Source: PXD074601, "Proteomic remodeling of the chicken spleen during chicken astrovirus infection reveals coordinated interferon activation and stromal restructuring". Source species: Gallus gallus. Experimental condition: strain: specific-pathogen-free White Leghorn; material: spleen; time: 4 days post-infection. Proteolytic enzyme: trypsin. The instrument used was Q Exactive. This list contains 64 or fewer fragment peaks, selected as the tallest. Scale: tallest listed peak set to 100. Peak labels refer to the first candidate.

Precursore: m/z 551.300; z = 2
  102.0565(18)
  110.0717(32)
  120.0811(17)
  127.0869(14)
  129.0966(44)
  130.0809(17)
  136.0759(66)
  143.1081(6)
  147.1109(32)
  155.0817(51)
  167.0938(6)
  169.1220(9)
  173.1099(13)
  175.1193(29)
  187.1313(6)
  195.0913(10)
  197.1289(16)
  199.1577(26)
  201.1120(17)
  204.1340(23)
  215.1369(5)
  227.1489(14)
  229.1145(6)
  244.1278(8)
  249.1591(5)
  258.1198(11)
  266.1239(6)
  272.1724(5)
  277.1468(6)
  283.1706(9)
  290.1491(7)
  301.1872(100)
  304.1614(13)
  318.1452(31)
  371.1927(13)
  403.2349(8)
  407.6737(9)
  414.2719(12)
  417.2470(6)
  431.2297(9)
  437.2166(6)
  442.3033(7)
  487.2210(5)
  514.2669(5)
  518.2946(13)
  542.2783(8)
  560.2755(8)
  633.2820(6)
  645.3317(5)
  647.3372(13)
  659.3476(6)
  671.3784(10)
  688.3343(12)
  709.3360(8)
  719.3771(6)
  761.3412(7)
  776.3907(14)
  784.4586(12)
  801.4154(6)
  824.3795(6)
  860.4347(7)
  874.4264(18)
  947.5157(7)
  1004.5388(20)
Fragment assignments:
| m/z | ion |
|---|---|
| 147.1109 | y1 +K |
| 204.1340 | y2 +G |
| 301.1872 | y3 +P |
| 414.2719 | y4 +L |
| 671.3784 | y6 +EQ |
| 784.4586 | y7 +L |
| 947.5157 | y8 +Y |
| 1004.5388 | y9 +G |
| 155.0817 | b2 +PG |
| 318.1452 | b3 +Y |
| 431.2297 | b4 +L |
| 560.2755 | b5 +E |
| 688.3343 | b6 +Q |
| 801.4154 | b7 +L |
| 127.0869 | a2 |
| 290.1491 | a3 |
| 403.2349 | a4 |
| 371.1927 | internal LEQ |
| 102.0565 | E immonium |
| 136.0759 | Y immonium |
Putative peptide: PGYLEQLPGK
Est. probability: 0.99
Modifications: none
Monoisotopic mass: 1100.5866 Da
Matched intensity: 48%
Cleavages seen: 9 of 9
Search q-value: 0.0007
Protein match: glutathione transferase (LOC107050492, A0A8V1AI83)
Organism: Gallus gallus
Observed mass: 1100.585 Da